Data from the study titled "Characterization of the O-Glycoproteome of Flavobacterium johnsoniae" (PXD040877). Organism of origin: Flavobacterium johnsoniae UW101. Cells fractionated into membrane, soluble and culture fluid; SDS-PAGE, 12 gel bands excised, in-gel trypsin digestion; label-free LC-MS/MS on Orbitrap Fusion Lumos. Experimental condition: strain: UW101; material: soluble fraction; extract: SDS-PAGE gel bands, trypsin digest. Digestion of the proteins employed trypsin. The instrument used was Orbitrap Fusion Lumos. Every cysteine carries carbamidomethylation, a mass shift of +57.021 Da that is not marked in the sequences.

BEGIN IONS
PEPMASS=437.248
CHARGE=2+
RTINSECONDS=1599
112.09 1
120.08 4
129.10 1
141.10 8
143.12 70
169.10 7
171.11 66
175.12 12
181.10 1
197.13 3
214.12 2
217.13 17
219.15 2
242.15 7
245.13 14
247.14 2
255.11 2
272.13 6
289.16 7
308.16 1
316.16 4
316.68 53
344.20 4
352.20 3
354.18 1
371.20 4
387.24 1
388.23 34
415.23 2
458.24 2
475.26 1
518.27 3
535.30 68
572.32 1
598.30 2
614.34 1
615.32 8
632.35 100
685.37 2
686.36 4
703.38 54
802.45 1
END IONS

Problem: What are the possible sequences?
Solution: AVAPFVNR
P(correct): 0.99
Could also be: none in contention

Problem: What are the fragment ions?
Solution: 112.09 [imm. R-NH3], 120.08 [imm. F], 141.10 [internal AP-CO], 143.12 [a(2)], 169.10 [internal AP], 171.11 [b(2)], 175.12 [y(1)], 214.12 [internal VN], 217.13 [internal PF-CO], 219.15 [internal FV-CO], 242.15 [b(3)], 245.13 [internal PF], 247.14 [internal FV], 272.13 [y(2)-NH3], 289.16 [y(2)], 308.16 [y(5)-NH3++], 316.16 [internal APF], 316.68 [y(5)++], 344.20 [internal PFV], 352.20 [y(6)++], 371.20 [y(3)-NH3], 388.23 [y(3)], 415.23 [internal VAPF], 458.24 [internal PFVN], 518.27 [y(4)-NH3], 535.30 [y(4)], 615.32 [y(5)-NH3], 632.35 [y(5)], 686.36 [y(6)-NH3], 703.38 [y(6)], 802.45 [y(7)]

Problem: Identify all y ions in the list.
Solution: y1, y2, y3, y4, y5, y6 and y7.

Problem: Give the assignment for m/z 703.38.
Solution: The m/z 703.38 peak is y(6), meaning the last 6 residues (APFVNR), charge 1+.